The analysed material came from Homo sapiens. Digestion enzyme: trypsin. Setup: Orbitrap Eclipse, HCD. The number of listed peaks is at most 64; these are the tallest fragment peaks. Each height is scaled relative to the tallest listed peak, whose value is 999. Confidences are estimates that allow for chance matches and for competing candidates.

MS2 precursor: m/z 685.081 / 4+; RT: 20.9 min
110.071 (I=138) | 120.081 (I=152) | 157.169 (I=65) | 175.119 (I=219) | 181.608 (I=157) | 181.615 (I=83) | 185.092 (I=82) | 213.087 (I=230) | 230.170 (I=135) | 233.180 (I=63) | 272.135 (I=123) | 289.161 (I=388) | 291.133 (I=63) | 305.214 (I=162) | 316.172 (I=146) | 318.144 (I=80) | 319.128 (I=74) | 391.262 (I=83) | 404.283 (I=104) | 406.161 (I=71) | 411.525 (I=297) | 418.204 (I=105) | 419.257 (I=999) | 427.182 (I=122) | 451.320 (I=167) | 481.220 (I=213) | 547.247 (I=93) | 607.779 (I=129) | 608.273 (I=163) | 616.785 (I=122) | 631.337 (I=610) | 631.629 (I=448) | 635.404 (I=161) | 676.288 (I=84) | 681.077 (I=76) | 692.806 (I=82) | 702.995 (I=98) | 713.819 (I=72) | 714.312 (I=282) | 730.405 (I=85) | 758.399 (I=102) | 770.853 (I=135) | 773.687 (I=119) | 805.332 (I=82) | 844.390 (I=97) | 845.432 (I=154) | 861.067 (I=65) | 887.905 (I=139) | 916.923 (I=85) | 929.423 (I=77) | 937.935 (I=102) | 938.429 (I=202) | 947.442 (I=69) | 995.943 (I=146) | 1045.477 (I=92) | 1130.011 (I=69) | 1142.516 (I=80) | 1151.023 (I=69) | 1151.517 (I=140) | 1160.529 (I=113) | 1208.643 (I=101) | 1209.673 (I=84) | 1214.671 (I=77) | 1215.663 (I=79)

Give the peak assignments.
{"175.12": "y1 +R", "289.16": "y2 +N", "418.20": "y3 +E", "547.25": "y4 +E", "676.29": "y5 +E", "805.33": "y6 +E", "481.22": "y7++ +R", "616.79": "y9++ +RD", "411.53": "y9+++", "631.63": "y15+++", "703.00": "y17+++ +VD", "773.69": "y19+++ +PD", "419.26": "b1 +[+304.2071]-N", "631.34": "b3 +PD", "730.41": "b4 +V", "845.43": "b5 +D", "272.14": "y2-NH3", "607.78": "y9-H2O++", "608.27": "y9-NH3++", "713.82": "y11-H2O++", "714.31": "y11-NH3++", "770.85": "y12-NH3++", "844.39": "y13-NH3++", "887.91": "y14-NH3++", "937.94": "y15-H2O++", "938.43": "y15-NH3++", "995.94": "y16-NH3++", "1045.48": "y17-NH3++", "1151.02": "y19-H2O++", "1151.52": "y19-NH3++", "391.26": "a1", "185.09": "int PD-CO", "213.09": "int PD", "427.18": "int PDVD", "120.08": "immonium F", "305.21": "tag ion"}

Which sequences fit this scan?
[+304.2071]-NPDVDTSFLPDRDREEEENR [0.99]

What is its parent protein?
Protein FAM50A (FAM50A, Q14320), residues 159 to 178; number of other genes with the same peptide: 1.